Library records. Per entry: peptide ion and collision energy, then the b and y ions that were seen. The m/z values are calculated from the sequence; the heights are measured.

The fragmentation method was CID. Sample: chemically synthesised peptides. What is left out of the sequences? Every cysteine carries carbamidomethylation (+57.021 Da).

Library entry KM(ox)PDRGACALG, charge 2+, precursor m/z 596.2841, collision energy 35
276.138:150[b(2)]  420.191:17[y(4)]  458.719:50[y(9) 2+]  466.707:50[b(8) 2+]  488.217:100[b(4)]  502.226:216[b(9) 2+]
532.237:117[y(10) 2+]  548.250:17[y(6)]  558.768:999[b(10) 2+]  644.318:33[b(5)]  704.351:150[y(7)]  772.377:33[b(7)]
819.378:33[y(8)]  916.431:966[y(9)]  1003.445:17[b(9)]  1063.466:233[y(10)]

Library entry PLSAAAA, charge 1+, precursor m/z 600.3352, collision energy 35
211.144:30[b(2)]  232.129:20[y(3)]  298.176:120[b(3)]  369.213:150[b(4)]  390.198:60[y(5)]  440.250:480[b(5)]
511.287:999[b(6)]

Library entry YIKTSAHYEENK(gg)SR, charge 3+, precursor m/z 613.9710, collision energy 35
262.151:40[y(2)]  277.155:70[b(2)]  401.216:90[b(7) 2+]  405.250:20[b(3)]  482.748:40[b(8) 2+]  504.289:50[y(3)]
506.297:20[b(4)]  520.244:110[y(7) 2+]  547.269:120[b(9) 2+]  588.773:140[y(8) 2+]  593.329:150[b(5)]  618.332:30[y(4)]
624.292:40[y(9) 2+]  664.366:40[b(6)]  667.808:180[y(10) 2+]  668.812:40[b(11) 2+]  718.332:470[y(11) 2+]  747.374:190[y(5)]
782.379:999[y(12) 2+]  789.881:50[b(12) 2+]  801.425:120[b(7)]  833.397:30[b(13) 2+]  838.921:90[y(13) 2+]  876.417:160[y(6)]
1039.480:120[y(7)]

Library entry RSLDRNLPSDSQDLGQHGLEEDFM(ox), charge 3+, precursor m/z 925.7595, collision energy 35
313.122:55[y(2)]  357.224:55[b(3)]  371.701:33[b(6) 2+]  428.149:78[y(3)]  472.251:211[b(4)]  476.770:44[b(8) 2+]
497.203:78[y(8) 2+]  520.286:33[b(9) 2+]  577.799:921[b(10) 2+]  621.315:22[b(11) 2+]  628.353:22[b(5)]  646.285:33[y(11) 2+]
685.345:100[b(12) 2+]  686.234:78[y(5)]  703.798:11[y(12) 2+]  742.858:999[b(13) 2+]  767.828:33[y(13) 2+]  799.318:322[y(6)]
811.344:44[y(14) 2+]  827.911:189[b(15) 2+]  855.480:78[b(7)]  856.339:189[y(7)]  868.857:222[y(15) 2+]  891.940:377[b(16) 2+]
952.532:55[b(8)]  960.470:377[b(17) 2+]  988.980:100[b(18) 2+]  993.398:155[y(8)]  1017.441:11[y(18) 2+]  1045.522:200[b(19) 2+]
1074.463:11[y(19) 2+]  1110.044:189[b(20) 2+]  1152.514:155[y(20) 2+]  1154.591:67[b(10)]  1174.565:122[b(21) 2+]  1178.478:100[y(10)]
1210.027:11[y(21) 2+]  1232.078:344[b(22) 2+]  1241.623:22[b(11)]  1266.569:33[y(22) 2+]  1291.562:255[y(11)]  1305.613:166[b(23) 2+]
1310.085:44[y(23) 2+]  1406.589:44[y(12)]  1484.709:11[b(13)]  1621.680:166[y(14)]  1920.792:11[y(17)]

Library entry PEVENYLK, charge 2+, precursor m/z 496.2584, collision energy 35
147.113:20[y(1)]  227.103:340[b(2)]  260.197:30[y(2)]  326.171:80[b(3)]  423.260:40[y(3)]  455.214:80[b(4)]
537.303:100[y(4)]  569.257:30[b(5)]  666.346:220[y(5)]  732.320:70[b(6)]  765.414:999[y(6)]  845.404:70[b(7)]
894.457:260[y(7)]

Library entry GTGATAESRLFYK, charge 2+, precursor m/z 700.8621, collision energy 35
287.135:48[b(4)]  310.176:493[y(2)]  388.183:48[b(5)]  407.235:36[y(6) 2+]  416.201:36[b(9) 2+]  457.245:229[y(3)]
459.220:36[b(6)]  471.756:24[y(7) 2+]  472.743:84[b(10) 2+]  507.274:72[y(8) 2+]  546.278:48[b(11) 2+]  557.798:421[y(9) 2+]
570.329:313[y(4)]  588.262:108[b(7)]  593.317:193[y(10) 2+]  621.828:626[y(11) 2+]  627.809:96[b(12) 2+]  672.351:180[y(12) 2+]
675.294:48[b(8)]  726.430:108[y(5)]  813.462:566[y(6)]  831.396:229[b(9)]  942.504:470[y(7)]  944.480:289[b(10)]
1013.541:518[y(8)]  1091.548:999[b(11)]  1114.589:470[y(9)]  1185.626:24[y(10)]  1242.648:72[y(11)]  1254.611:602[b(12)]

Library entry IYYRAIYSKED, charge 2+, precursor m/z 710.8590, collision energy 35
263.087:10[y(2)]  277.155:20[b(2)]  391.182:70[y(3)]  472.255:10[b(7) 2+]  478.214:120[y(4)]  572.785:70[y(9) 2+]
579.819:50[b(9) 2+]  596.319:50[b(4)]  641.278:150[y(5)]  644.340:999[b(10) 2+]  654.317:100[y(10) 2+]  667.356:100[b(5)]
754.362:20[y(6)]  780.440:450[b(6)]  825.399:20[y(7)]  943.504:549[b(7)]  981.500:20[y(8)]  1030.536:300[b(8)]
1144.563:70[y(9)]  1158.631:210[b(9)]

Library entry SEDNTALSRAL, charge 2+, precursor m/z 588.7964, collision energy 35
203.139:130[y(2)]  217.082:120[b(2)]  332.109:80[b(3)]  359.240:340[y(3)]  423.246:10[y(8) 2+]  446.152:30[b(4)]
446.272:999[y(4)]  480.759:40[y(9) 2+]  487.731:300[b(9) 2+]  523.249:859[b(10) 2+]  545.280:20[y(10) 2+]  547.199:270[b(5)]
559.356:709[y(5)]  618.237:170[b(6)]  630.393:569[y(6)]  731.441:340[y(7)]  818.353:100[b(8)]  845.484:100[y(8)]
960.511:250[y(9)]  974.454:440[b(9)]  1045.491:80[b(10)]

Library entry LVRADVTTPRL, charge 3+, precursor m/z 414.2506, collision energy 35
185.134:105[b(3) 2+]  193.132:53[y(3) 2+]  243.655:158[y(4) 2+]  294.179:210[y(5) 2+]  327.700:263[b(6) 2+]  343.713:53[y(6) 2+]
369.261:263[b(3)]  378.224:526[b(7) 2+]  385.256:999[y(3)]  428.748:210[b(8) 2+]  477.274:368[b(9) 2+]  486.303:736[y(4)]
514.796:421[y(9) 2+]  555.325:210[b(5)]  564.330:158[y(10) 2+]  587.351:315[y(5)]  654.393:315[b(6)]  755.441:105[b(7)]

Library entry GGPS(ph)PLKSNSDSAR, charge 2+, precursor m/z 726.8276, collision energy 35
212.103:20[b(3)]  246.156:40[y(2)]  333.188:709[y(3)]  359.170:10[b(7) 2+]  379.101:160[b(4)]  402.686:20[b(8) 2+]
432.712:60[y(8) 2+]  448.215:40[y(4)]  489.254:30[y(9) 2+]  535.247:210[y(5)]  537.781:360[y(10) 2+]  560.737:100[b(11) 2+]
589.238:50[b(6)]  621.280:999[y(11) 2+]  639.772:60[b(13) 2+]  649.290:310[y(6)]  669.806:579[y(12) 2+]  698.317:649[y(13) 2+]
717.333:709[b(7)]  736.322:799[y(7)]  804.365:50[b(8)]  864.417:360[y(8)]  918.408:50[b(9)]  977.501:50[y(9)]
1005.440:50[b(10)]  1074.554:569[y(10)]  1120.467:280[b(11)]  1241.552:20[y(11)]  1278.536:60[b(13)]

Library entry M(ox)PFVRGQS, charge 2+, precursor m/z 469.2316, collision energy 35
245.095:360[b(2)]  273.653:30[y(5) 2+]  291.130:30[y(3)]  347.188:150[y(6) 2+]  352.681:40[b(6) 2+]  392.164:210[b(3)]
395.714:380[y(7) 2+]  416.710:829[b(7) 2+]  447.231:629[y(4)]  491.232:130[b(4)]  546.299:569[y(5)]  647.333:80[b(5)]
693.368:999[y(6)]  704.355:70[b(6)]  790.421:350[y(7)]  832.413:60[b(7)]

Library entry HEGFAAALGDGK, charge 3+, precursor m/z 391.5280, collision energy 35
147.113:50[y(1)]  204.134:20[y(2)]  245.137:130[y(5) 2+]  271.622:40[b(5) 2+]  280.656:160[y(6) 2+]  307.140:200[b(6) 2+]
316.174:110[y(7) 2+]  319.161:40[y(3)]  342.659:460[b(7) 2+]  351.693:30[y(8) 2+]  376.183:999[y(4)]  399.201:589[b(8) 2+]
427.711:60[b(9) 2+]  471.199:40[b(4)]  485.225:30[b(10) 2+]  489.267:340[y(5)]  513.736:80[b(11) 2+]  542.236:170[b(5)]
560.304:140[y(6)]  613.273:200[b(6)]  631.341:30[y(7)]  684.310:410[b(7)]